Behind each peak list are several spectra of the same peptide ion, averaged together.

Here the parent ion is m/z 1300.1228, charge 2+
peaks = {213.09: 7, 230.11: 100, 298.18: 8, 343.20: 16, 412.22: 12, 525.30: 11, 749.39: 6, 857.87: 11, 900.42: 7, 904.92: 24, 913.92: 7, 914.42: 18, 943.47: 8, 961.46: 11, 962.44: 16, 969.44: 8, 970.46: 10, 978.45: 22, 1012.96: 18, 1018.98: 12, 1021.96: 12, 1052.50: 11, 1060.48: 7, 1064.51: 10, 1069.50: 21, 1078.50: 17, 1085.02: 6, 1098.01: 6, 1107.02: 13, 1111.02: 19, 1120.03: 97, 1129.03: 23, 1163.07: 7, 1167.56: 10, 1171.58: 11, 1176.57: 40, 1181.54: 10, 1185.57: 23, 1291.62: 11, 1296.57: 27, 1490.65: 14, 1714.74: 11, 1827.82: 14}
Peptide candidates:
- TTLN[Deamidated]GEGLQHEDGHSHIQSLTIPN	secure, 99%
PTMs: deamidation on N4
Chemical formula: C109H171N33O41
Share of listed intensity explained: 72%
Backbone bonds with an ion: 12 of 23
From protein: Pyruvate dehydrogenase E1 component (aceE, P0AFG8)
Protein's organism: Escherichia coli
Residues the ladder does not order: T1-N4, G5-H10, G13-H14, S15-H16, P23-N24
Matched peaks: 213.09 = y2-NH3 | 230.11 = y2 | 298.18 = b3-H2O | 343.20 = y3 | 857.87 = b16^2+ | 914.42 = b17^2+ | 969.44 = b18-H2O^2+ | 978.45 = b18^2+ | 1012.96 = b19-H2O^2+ | 1021.96 = b19^2+ | 1052.50 = b10 | 1069.50 = b20-H2O^2+ | 1078.50 = b20^2+ | 1085.02 = y20^2+ | 1120.03 = b21-H2O^2+ | 1129.03 = b21^2+ | 1176.57 = b22-H2O^2+ | 1181.54 = b11 | 1185.57 = b22^2+ | 1291.62 = p-NH3^2+ | 1296.57 = b12 | 1490.65 = b14 | 1714.74 = b16 | 1827.82 = b17

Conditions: The origin of the sample is Escherichia coli. The spectra were recorded with HCD fragmentation.